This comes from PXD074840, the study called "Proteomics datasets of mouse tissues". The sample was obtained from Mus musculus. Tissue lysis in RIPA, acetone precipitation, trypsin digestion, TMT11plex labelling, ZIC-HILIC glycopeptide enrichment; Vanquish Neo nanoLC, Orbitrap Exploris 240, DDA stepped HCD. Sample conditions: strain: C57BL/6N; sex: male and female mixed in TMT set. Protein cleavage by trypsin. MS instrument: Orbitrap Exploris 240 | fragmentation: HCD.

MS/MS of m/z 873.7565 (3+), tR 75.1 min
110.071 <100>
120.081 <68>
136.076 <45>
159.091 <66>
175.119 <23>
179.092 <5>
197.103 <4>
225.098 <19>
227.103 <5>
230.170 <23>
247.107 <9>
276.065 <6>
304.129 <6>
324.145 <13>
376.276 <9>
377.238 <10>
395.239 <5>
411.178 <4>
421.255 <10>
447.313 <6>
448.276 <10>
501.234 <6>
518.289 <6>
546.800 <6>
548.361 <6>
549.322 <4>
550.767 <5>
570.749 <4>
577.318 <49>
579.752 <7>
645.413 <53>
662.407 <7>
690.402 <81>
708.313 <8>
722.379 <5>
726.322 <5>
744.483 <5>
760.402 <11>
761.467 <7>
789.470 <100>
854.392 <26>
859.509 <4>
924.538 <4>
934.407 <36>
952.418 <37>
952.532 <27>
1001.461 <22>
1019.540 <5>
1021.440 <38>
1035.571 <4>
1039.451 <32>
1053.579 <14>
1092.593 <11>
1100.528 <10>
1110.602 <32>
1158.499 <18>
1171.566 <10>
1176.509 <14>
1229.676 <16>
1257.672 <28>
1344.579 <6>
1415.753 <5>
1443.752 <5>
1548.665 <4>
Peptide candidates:
* (+229.16)-FAELVYTGFWHSP(+15.99)EC(+57.02)EFVR	40%
* something unlisted	60%
Peak assignments: immonium H = 110.07, immonium F = 120.08, immonium Y = 136.08, immonium W = 159.09, y1 = 175.12, HS-CO internal = 197.10, HS internal = 225.10, intact tag = 230.17, WH internal = 324.15, b1 = 377.24, WHS internal = 411.18, y3 = 421.26, b2 = 448.28, a3 = 549.32, b3 = 577.32, y9-H2O^2+ = 579.75, a4 = 662.41, b4 = 690.40, b5 = 789.47, a6 = 924.54, y7-H2O = 934.41, y7 = 952.42, b6 = 952.53, y8-H2O = 1021.44, b7-H2O = 1035.57, y8 = 1039.45, b7 = 1053.58, b8-H2O = 1092.59, b8 = 1110.60, y9-H2O = 1158.50, y9 = 1176.51, a9 = 1229.68, b9 = 1257.67, y10-H2O = 1344.58, a10 = 1415.75, b10 = 1443.75, y12-H2O = 1548.67